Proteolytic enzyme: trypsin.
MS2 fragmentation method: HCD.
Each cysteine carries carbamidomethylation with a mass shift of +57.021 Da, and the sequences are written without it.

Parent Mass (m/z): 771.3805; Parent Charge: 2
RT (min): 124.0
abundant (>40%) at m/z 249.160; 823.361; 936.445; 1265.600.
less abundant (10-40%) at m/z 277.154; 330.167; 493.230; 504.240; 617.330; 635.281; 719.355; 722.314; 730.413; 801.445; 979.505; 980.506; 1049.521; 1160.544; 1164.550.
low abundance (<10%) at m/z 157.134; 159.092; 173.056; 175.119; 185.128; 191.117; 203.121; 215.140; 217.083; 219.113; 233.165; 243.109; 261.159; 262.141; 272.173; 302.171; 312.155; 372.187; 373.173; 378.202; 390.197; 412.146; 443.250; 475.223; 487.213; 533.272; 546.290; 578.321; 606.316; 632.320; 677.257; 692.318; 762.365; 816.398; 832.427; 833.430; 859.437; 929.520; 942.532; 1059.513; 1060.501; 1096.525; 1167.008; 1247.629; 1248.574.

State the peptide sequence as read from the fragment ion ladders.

A neutral mass of 1540.746 Da follows from the precursor at m/z 771.3805 with charge 2+.

y fragments, read from the C-terminus, starting with one water and one proton (19.018):
y2 262.141: +243.123 = a gap, perhaps D + K, or R + S
y3 390.197: +128.056 = Q
y4 504.240: +114.043 = N
y5 635.281: +131.041 = M
y6 722.314: +87.033 = S
y7 823.361: +101.047 = T
y8 936.445: +113.084 = L/I
y9 1049.521: +113.076 = L/I
y10 1164.550: +115.029 = D
y11 1265.600: +101.050 = T
Gap between the last y ion and the whole peptide (MH+): 276.15 = a gap, perhaps L/I + Y

b ions, from the N-terminus, starting at a proton (1.007):
b2 277.154: +276.147 = a gap, perhaps L/I + Y
b3 378.202: +101.048 = T
b4 493.230: +115.028 = D
b5 606.316: +113.086 = L/I

These singly charged ions give only part of the sequence: <gap 276.147>TDLLTSMNQ<gap 243.123>. Each L may be isoleucine.

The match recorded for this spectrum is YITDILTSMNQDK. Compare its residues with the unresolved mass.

The gap of 276.147 is YI, calculated 276.147.
The gap of 243.123 is DK, calculated 243.122.
Whole peptide: calculated 1540.744 Da, measured 1540.746.

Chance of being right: 99%
Fragment assignments: 249.160 (a2), 936.445 (y8), 1265.600 (y11), 823.361 (y7), 277.154 (b2), 722.314 (y6), 493.230 (b4), 330.167 (ITD internal), 504.240 (y4), 1049.521 (y9), 1164.550 (y10), 635.281 (y5), 217.083 (TD internal), 443.250 (ITDI internal), 373.173 (y3-NH3), 578.321 (a5), 378.202 (b3), 487.213 (y4-NH3), 262.141 (y2), 312.155 (ITD-H2O internal), 475.223 (b4-H2O), 372.187 (y3-H2O), 243.109 (NQ internal), 762.365 (p-H2O^2+), 606.316 (b5), 390.197 (y3), 215.140 (IT internal), 1248.574 (y11-NH3), 302.171 (LTS internal)